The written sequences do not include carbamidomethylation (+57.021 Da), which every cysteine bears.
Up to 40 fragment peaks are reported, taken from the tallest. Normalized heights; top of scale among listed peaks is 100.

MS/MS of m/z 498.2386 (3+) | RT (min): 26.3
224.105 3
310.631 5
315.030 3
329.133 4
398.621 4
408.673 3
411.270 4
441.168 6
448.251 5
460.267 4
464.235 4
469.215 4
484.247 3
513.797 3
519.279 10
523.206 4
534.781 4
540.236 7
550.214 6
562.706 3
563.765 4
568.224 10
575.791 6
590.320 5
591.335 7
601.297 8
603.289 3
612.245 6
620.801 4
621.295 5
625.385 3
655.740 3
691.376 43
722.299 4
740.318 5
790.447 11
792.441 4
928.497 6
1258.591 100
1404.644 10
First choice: SFGGGCHVTAAVSSR (99%)
Modifications: only the fixed ones
Formula: C61H97N21O21S
Theoretical neutral mass: 1491.6889 Da
Cleavages seen: 7 of 14
Protein's organism: Homo sapiens
Residues whose order the peaks leave open: S1-F2, G4-H7, V12-R15
Identified fragments: 448.251 (y4), 519.279 (y5), 563.765 (b12-H2O(2+)), 590.320 (y6), 601.297 (y12(2+)), 620.801 (y13-H2O(2+)), 621.295 (y13-NH3(2+)), 691.376 (y7), 790.447 (y8), 1258.591 (y13)

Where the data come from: Taxonomy: Homo sapiens. Recorded for this sample: strain: FreeStyle 293-F; material: cells; treatment: biotinylated GCGR agonist; dose: 1 µM; time: 10 min. Proteins were subjected to digestion with trypsin.